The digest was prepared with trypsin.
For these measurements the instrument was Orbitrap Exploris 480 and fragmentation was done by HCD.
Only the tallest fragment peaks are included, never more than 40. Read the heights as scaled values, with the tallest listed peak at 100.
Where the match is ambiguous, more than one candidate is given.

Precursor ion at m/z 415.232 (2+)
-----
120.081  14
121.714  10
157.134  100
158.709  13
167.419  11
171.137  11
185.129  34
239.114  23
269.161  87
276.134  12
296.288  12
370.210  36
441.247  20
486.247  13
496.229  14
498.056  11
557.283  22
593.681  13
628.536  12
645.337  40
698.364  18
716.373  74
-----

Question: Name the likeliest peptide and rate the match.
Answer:
  IAGFATHL | 0.99

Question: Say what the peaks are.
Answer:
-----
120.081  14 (imm(F))
121.714  10 (none)
157.134  100 (a_2)
158.709  13 (none)
167.419  11 (none)
171.137  11 (none)
185.129  34 (b_2)
239.114  23 (internal TH)
269.161  87 (y_2)
276.134  12 (internal AGF)
296.288  12 (none)
370.210  36 (y_3)
441.247  20 (y_4)
486.247  13 (none)
496.229  14 (none)
498.056  11 (none)
557.283  22 (none)
593.681  13 (none)
628.536  12 (none)
645.337  40 (y_6)
698.364  18 (b_7)
716.373  74 (y_7)
-----